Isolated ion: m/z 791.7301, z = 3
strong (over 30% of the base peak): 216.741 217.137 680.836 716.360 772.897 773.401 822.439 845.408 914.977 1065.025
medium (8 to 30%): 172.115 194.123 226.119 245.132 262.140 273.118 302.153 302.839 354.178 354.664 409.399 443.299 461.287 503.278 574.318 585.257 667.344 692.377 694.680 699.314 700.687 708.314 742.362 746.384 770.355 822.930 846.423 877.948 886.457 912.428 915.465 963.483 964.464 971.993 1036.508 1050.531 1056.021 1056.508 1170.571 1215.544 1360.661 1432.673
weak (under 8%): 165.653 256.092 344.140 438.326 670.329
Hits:
1) MLGENGQVIAPSRESTEAGALDK, probability 99%
PTMs: none | Chemical formula: C98H165N29O37S | Theoretical neutral mass: 2372.1642 Da | Precursor mass error: +1.8 ppm | Share of listed intensity explained: 56% | From protein: Cullin-7 (Cul7, Q8VE73) | Species: Mus musculus | Neutral mass: 2372.168 Da | Stretches of unproven order: M1-L2, P11-E17, A20-L21, D22-K23
Assigned peaks: 217.14 a2 | 245.13 b2 | 262.14 y2 | 302.15 b3 | 503.28 y5 | 574.32 y6 | 680.84 y13^2 | 716.36 y14^2 | 772.90 y15^2 | 773.40 y15^2+i | 822.44 y16^2 | 877.95 y17-NH3^2 | 886.46 y17^2 | 914.98 y18^2 | 963.48 y19-NH3^2 | 964.46 b19^2 | 971.99 y19^2 | 1036.51 y20^2 | 1056.02 y21-H2O^2 | 1056.51 b21^2 | 1065.03 y21^2 | 1360.66 y13

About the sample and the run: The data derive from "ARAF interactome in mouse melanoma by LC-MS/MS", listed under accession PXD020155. The specimen is from Mus musculus. Experimental condition: strain: NRAS-mutated mouse melanoma cells; material: cultured melanoma cells; medium: HAM F-12 with 10% fetal bovine serum; extract: anti-ARAF immunoprecipitation, on-bead tryptic digest. Digestion of the proteins employed trypsin. These are HCD spectra acquired on Q Exactive HF-X.